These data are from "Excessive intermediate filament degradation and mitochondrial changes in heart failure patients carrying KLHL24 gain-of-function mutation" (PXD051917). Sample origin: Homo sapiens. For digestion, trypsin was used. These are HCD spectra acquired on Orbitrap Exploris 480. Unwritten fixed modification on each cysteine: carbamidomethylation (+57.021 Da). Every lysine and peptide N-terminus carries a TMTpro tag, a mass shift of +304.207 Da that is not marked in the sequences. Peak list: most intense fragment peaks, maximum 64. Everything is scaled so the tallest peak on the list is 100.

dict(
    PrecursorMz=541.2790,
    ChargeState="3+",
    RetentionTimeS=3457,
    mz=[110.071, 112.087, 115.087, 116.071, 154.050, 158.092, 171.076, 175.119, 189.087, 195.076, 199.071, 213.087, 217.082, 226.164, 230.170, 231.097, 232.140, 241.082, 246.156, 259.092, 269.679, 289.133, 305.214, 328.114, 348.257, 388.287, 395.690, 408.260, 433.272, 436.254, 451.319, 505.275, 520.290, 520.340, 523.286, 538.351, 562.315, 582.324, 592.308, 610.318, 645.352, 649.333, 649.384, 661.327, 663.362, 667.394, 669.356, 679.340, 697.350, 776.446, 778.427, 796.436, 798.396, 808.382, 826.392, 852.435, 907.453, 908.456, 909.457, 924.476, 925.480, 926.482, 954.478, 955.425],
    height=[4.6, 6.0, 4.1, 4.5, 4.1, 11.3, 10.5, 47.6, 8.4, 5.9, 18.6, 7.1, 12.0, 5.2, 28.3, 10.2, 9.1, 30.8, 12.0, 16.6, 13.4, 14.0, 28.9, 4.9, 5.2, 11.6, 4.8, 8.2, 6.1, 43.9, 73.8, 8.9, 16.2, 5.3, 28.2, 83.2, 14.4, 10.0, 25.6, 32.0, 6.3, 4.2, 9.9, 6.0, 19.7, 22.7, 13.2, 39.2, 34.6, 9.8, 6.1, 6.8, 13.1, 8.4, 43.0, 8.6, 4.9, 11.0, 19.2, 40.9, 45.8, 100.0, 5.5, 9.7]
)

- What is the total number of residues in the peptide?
  Number of residues: 9.

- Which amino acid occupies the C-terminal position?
  Lysine, i.e. K.

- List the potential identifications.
  MSSSEEESK
How sure: 0.99

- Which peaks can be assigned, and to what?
  y2 = 538.351; y1 = 451.319; y5 = 925.480; b1 = 436.254; b5 = 826.392; b4-18 = 679.340; b4 = 697.350; b3 = 610.318; int(EE-18) = 241.082; intact tag = 305.214; b2 = 523.286; b3-18 = 592.308; y3 = 667.394; int(SE-18) = 199.071; int(EE) = 259.092; y2^2 = 269.679; a4 = 669.356; a5 = 798.396; int(SE) = 217.082; y5-17 = 908.456; int(EE-28) = 231.097; a3 = 582.324; y3-18 = 649.384; b2-18 = 505.275; b5-18 = 808.382; int(SE-28) = 189.087; a1 = 408.260; y4 = 796.436; y4-18 = 778.427; y2-18 = 520.340; y1^2 = 226.164

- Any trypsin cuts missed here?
  There are none.

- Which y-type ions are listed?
  y1, y2, y3, y4 and y5.

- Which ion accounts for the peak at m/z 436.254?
  m/z 436.254 represents b1, namely the first residue (M), charge 1+.